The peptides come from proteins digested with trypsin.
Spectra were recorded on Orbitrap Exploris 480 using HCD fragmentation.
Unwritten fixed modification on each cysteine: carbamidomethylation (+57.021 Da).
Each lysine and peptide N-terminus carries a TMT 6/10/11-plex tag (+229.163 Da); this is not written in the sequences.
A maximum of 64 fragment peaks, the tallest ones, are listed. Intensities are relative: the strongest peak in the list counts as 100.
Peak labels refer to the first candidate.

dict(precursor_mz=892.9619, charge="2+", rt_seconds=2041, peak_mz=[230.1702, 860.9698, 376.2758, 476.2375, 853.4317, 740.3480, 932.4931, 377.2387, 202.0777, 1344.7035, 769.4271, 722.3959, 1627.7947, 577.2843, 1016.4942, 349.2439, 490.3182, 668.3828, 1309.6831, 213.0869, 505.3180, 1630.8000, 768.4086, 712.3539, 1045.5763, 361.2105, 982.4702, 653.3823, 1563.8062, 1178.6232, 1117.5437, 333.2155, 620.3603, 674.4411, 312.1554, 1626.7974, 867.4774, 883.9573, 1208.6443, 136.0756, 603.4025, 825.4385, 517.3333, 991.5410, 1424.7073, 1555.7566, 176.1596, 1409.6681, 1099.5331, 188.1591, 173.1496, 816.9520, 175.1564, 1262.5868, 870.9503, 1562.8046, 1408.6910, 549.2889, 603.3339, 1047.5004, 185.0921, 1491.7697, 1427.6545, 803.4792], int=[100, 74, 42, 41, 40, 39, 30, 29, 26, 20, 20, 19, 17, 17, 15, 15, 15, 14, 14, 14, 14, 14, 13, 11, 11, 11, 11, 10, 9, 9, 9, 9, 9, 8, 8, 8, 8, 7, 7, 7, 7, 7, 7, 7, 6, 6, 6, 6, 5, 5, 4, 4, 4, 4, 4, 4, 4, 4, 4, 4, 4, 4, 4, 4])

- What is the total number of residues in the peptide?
  Residue count: 10.

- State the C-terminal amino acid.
  The residue is lysine (K).

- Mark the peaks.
  y1 +K = 376.2758, y2 +E = 505.3180, y3 +Y = 668.3828, y4 +T = 769.4271, y5 +Y = 932.4931, y6 +I = 1045.5763, y7 +Y = 1208.6443, y8 +T = 1309.6831, y9 +D = 1424.7073, b1 +M = 361.2105, b2 +D = 476.2375, b3 +T = 577.2843, b4 +Y = 740.3480, b5 +I = 853.4317, b6 +Y = 1016.4942, b7 +T = 1117.5437, b7-H2O = 1099.5331, b8-H2O = 1262.5868, a1 = 333.2155, a3 = 549.2889, a4 = 712.3539, a5 = 825.4385, parent-H2O^2+ = 883.9573, immonium Y = 136.0756, cleaved tag = 230.1702

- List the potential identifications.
  MDTYIYTYEK
Probability correct: 99%

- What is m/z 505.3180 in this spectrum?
  You are looking at y2 at m/z 505.3180, which corresponds to the last 2 residues (EK), charge 1+.